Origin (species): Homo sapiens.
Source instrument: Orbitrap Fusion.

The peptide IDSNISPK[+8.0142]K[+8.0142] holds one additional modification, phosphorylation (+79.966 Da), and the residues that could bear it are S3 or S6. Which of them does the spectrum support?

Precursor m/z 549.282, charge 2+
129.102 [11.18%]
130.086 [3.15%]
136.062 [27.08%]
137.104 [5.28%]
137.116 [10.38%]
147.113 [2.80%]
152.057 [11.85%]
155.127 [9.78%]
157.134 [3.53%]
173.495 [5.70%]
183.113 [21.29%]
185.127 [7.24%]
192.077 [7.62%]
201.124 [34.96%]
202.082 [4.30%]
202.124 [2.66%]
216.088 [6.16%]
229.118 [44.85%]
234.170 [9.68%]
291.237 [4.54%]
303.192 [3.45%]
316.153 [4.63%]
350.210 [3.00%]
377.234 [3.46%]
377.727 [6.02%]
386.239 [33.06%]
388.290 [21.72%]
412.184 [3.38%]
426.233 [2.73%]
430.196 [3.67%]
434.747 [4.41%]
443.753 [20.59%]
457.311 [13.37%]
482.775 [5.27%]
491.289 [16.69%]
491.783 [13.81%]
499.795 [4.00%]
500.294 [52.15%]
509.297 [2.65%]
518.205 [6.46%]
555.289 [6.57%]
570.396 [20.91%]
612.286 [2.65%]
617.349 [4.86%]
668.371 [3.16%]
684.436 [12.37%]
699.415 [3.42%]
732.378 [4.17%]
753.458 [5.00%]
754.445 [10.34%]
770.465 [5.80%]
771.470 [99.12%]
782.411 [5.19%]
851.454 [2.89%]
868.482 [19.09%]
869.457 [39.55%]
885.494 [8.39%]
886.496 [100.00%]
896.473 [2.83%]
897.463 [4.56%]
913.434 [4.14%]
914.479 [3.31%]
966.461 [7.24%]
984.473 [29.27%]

The modified site is S6, giving IDSNIS[+79.9663]PK[+8.0142]K[+8.0142]. The modification must be on S6, not on S3, to fit b3 at 316.153, y4 at 555.289 and y6 at 782.411.

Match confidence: confident, 99%
Annotation: y1 (155.13) | y2 (291.24) | y3 (388.29) | y4 (555.29) | y5 (668.37) | y6 (782.41) | y7 (869.46) | y8 (984.47) | b2 (229.12) | b3 (316.15) | b4 (430.20) | y1-H2O (137.12) | y4-H3PO4 (457.31) | y5-H3PO4 (570.40) | y6-H3PO4 (684.44) | y7-H3PO4 (771.47) | y7-H3PO4 2+ (386.24) | y8-H3PO4 (886.50) | y8-H2O (966.46) | y8-H3PO4 2+ (443.75) | b4-H2O (412.18) | a2 (201.12) | parent-H3PO4 2+ (500.29) | internal-SN (202.08) | internal-PK[+8.0142] (234.17) | a2 isotope (202.12)